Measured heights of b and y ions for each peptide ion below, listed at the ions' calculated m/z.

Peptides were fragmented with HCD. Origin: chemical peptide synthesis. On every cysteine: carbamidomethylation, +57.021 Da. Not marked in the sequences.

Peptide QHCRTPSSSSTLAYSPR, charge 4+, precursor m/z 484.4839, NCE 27
175.119|5 "y1"
261.637|8 "y4^2+"
266.125|3 "b2"
272.172|15 "y2"
297.156|5 "y5^2+"
353.698|2 "y6^2+"
359.204|43 "y3"
477.714|2 "b8^2+"
521.230|4 "b9^2+"
522.267|100 "y4"
564.746|9 "b10^2+"
593.304|90 "y5"
615.270|36 "b11^2+"
626.812|1 "y12^2+"
671.812|15 "b12^2+"
677.336|1 "y13^2+"
683.304|2 "b5"
706.388|9 "y6"
707.331|8 "b13^2+"

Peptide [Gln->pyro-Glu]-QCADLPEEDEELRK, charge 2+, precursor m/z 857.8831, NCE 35
147.113|7 "y1"
272.070|82 "b2"
303.214|4 "y2"
343.107|54 "b3"
416.298|13 "y3"
458.134|67 "b4"
524.251|2 "y8^2+"
545.341|6 "y4"
571.218|1 "b5"
572.778|26 "y9^2+"
629.320|4 "y10^2+"
674.383|17 "y5"
789.410|12 "y6"
918.453|18 "y7"
1047.495|15 "y8"
1144.548|100 "y9"
1257.632|5 "y10"
1372.659|3 "y11"

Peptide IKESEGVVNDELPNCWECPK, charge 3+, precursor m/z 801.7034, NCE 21
242.186|2 "b2"
244.166|7 "y2"
404.196|6 "y3"
440.178|1 "y6^2+"
533.239|3 "y4"
536.269|4 "b10^2+"
545.726|100 "y8^2+"
587.304|5 "b5"
600.791|18 "b11^2+"
602.268|12 "y9^2+"
644.325|4 "b6"
657.333|18 "b12^2+"
705.859|1 "b13^2+"
719.318|5 "y5"
743.393|8 "b7"
762.881|1 "b14^2+"
781.324|3 "y12^2+"
830.858|3 "y13^2+"
842.462|6 "b8"
842.896|2 "b15^2+"
879.349|3 "y6"
956.505|2 "b9"
993.392|4 "y7"
1000.457|2 "b17^2+"
1071.532|1 "b10"
1080.472|2 "b18^2+"
1081.462|2 "y18^2+"
1090.444|57 "y8"
1200.574|13 "b11"
1203.529|4 "y9"
1313.658|23 "b12"

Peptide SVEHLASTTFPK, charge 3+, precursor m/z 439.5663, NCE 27
147.113|10 "y1"
187.108|38 "b2"
244.166|100 "y2"
283.650|6 "b5^2+"
297.168|3 "y5^2+"
319.169|4 "b6^2+"
391.234|29 "y3"
453.209|29 "b4"
492.282|33 "y4"
501.274|32 "y9^2+"
565.796|89 "y10^2+"
566.293|70 "b5"
593.329|27 "y5"
615.330|24 "y11^2+"
637.330|19 "b6"
680.361|60 "y6"
724.362|6 "b7"
751.398|63 "y7"
864.483|60 "y8"

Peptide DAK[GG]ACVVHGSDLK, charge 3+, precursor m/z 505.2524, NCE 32
147.113|40 "y1"
187.071|10 "b2"
260.197|100 "y2"
328.672|12 "y6^2+"
375.224|3 "y3"
378.206|6 "y7^2+"
427.740|4 "y8^2+"
429.209|29 "b3"
462.256|15 "y4"
500.246|6 "b4"
507.755|18 "y9^2+"
519.277|30 "y5"
543.274|56 "y10^2+"
570.267|6 "b10^2+"
656.336|48 "y6"
660.277|5 "b5"
664.343|16 "y11^2+"
699.862|2 "y12^2+"
755.405|17 "y7"
759.345|4 "b6"
854.473|16 "y8"
1014.504|12 "y9"
1085.541|7 "y10"

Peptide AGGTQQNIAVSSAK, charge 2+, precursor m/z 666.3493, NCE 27
129.066|4 "b2"
147.113|9 "y1"
186.087|6 "b3"
218.150|9 "y2"
287.135|25 "b4"
305.182|22 "y3"
392.214|100 "y4"
415.194|21 "b5"
491.282|35 "y5"
523.285|20 "y10^2+"
543.252|14 "b6"
562.320|95 "y6"
573.809|16 "y11^2+"
602.320|15 "y12^2+"
630.831|11 "y13^2+"
675.404|32 "y7"
770.379|19 "b8"
789.446|77 "y8"
841.416|10 "b9"
917.505|94 "y9"
940.485|17 "b10"
1027.517|5 "b11"
1045.564|43 "y10"
1146.611|2 "y11"
1185.586|1 "b13"
1203.633|3 "y12"

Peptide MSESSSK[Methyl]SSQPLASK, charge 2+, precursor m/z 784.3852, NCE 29
147.113|12 "y1"
234.145|64 "y2"
305.182|52 "y3"
515.319|84 "y5"
527.229|21 "b10^2+"
610.828|42 "y12^2+"
667.816|13 "b13^2+"
675.349|32 "y13^2+"
718.865|12 "y14^2+"
751.329|7 "b7"
817.441|23 "y8"
838.361|9 "b8"
1046.584|9 "y10"
1053.452|100 "b10"
1220.648|7 "y12"
1263.589|48 "b12"
1334.626|63 "b13"
1421.658|9 "b14"

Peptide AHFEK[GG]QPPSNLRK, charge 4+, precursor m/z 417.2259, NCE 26
147.113|1 "y1"
209.103|11 "b2"
271.164|6 "y7^3+"
356.172|4 "b3"
357.716|13 "y6^2+"
364.180|6 "b5^2+"
406.243|100 "y7^2+"
416.298|1 "y3"
428.209|6 "b6^2+"
470.272|1 "y8^2+"
476.735|2 "b7^2+"
485.214|6 "b4"
486.600|4 "y11^3+"
530.341|2 "y4"
617.373|4 "y5"
714.426|9 "y6"
727.352|2 "b5"
811.478|3 "y7"
855.411|1 "b6"